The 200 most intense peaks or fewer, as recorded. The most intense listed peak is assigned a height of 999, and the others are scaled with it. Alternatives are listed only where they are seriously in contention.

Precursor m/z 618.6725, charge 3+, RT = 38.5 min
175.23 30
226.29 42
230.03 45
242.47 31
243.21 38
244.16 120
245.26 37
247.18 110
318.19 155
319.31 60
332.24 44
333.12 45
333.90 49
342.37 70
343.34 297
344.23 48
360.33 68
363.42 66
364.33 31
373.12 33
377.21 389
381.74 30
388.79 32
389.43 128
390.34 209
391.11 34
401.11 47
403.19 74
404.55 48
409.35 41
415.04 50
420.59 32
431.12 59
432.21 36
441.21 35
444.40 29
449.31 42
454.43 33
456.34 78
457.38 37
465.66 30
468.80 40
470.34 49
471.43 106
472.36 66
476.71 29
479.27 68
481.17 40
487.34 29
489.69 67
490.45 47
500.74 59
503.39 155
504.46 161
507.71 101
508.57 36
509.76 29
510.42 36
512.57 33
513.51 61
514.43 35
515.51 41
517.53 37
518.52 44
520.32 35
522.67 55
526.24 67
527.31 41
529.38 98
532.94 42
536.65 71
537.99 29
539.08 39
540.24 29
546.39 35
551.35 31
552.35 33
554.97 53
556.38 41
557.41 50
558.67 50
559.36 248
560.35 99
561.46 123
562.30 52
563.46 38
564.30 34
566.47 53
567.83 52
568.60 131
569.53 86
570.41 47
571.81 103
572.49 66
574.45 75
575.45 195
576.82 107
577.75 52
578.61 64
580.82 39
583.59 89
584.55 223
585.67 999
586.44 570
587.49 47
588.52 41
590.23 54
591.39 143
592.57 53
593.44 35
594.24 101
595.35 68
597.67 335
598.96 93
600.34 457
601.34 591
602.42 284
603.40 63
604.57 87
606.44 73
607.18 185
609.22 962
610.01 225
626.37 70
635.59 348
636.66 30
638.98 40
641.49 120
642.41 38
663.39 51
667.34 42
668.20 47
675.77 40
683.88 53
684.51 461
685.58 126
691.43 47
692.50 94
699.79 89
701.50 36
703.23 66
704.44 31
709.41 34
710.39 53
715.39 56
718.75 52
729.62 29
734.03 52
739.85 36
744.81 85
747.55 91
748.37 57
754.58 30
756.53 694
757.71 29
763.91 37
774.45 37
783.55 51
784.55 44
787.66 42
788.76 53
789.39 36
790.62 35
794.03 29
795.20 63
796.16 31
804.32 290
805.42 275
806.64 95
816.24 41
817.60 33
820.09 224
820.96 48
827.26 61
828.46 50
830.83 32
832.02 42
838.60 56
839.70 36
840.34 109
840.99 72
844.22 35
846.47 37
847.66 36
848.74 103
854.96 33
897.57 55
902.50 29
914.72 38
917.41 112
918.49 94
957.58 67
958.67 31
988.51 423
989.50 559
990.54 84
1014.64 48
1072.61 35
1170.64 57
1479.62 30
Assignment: IRAYGPGLEGGVVNQPAR - near certain, 99%
Elemental formula: C81H132N26O24 | Monoisotopic mass: 1852.9908 Da | Explained intensity: 22% | Cleavages seen: 11 of 17 | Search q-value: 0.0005 | Species: Magallana gigas | Observed mass: 1852.996 Da
Peaks accounted for:
m/z 175.23: y1
m/z 343.34: y3
m/z 471.43: y4
m/z 504.46: b4
m/z 507.71: b10²⁺
m/z 561.46: b5
m/z 562.30: b5 13C
m/z 585.67: y5 or b12²⁺
m/z 598.96: y12²⁺
m/z 635.59: b13²⁺
m/z 641.49: b6-NH3
m/z 642.41: b6-NH3 13C
m/z 684.51: y6
m/z 685.58: y6 13C
m/z 692.50: b14²⁺
m/z 747.55: b15-H2O²⁺
m/z 756.53: b15²⁺
m/z 783.55: y7
m/z 840.34: b17²⁺ or y8
m/z 897.57: y9
m/z 957.58: b9
m/z 958.67: b9 13C
m/z 1014.64: b10

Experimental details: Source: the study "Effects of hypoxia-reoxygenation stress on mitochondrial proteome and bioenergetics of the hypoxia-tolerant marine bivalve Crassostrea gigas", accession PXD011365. The sample material stems from Magallana gigas. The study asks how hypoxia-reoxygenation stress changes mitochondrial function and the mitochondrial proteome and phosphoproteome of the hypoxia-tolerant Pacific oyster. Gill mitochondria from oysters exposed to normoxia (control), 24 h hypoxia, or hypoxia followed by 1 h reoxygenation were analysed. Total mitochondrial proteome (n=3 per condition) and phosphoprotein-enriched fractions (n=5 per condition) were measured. Sample conditions: material: gill mitochondria. The protease here was trypsin. Fragmented using CID. Fragment m/z values are accurate only to about 0.5.